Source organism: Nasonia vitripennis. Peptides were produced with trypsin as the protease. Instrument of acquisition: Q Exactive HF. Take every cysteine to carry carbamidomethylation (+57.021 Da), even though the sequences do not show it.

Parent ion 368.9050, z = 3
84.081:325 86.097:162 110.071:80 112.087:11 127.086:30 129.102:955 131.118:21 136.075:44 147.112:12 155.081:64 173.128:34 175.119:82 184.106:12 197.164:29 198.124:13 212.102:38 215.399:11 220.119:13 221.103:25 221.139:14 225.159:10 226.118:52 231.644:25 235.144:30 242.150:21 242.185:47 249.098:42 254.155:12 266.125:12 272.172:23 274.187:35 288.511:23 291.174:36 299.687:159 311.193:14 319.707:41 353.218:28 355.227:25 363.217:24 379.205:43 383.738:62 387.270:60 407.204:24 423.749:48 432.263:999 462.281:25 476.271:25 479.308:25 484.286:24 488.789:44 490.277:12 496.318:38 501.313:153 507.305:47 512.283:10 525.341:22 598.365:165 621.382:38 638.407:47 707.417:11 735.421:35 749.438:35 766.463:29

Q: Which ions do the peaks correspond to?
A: 175.119 [y1 +R], 272.172 [y2 +P], 638.407 [y5 +PIR], 319.707 [y5^2], 355.227 [y6^2 +A], 766.463 [y7 +G], 383.738 [y7^2], 432.263 [y8^2 +P], 288.511 [y8^3], 496.318 [y9^2 +K], 242.185 [b2 +LK], 621.382 [y5-NH3], 311.193 [y5-NH3^2], 749.438 [y7-NH3], 423.749 [y8-NH3^2], 225.159 [b2-NH3], 226.118 [internal PGA], 84.081 [imm. K-NH3], 86.097 [imm. L/I], 112.087 [imm. R-NH3]

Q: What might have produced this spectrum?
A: {"LKPGAPIRPR": "very high, 99%"}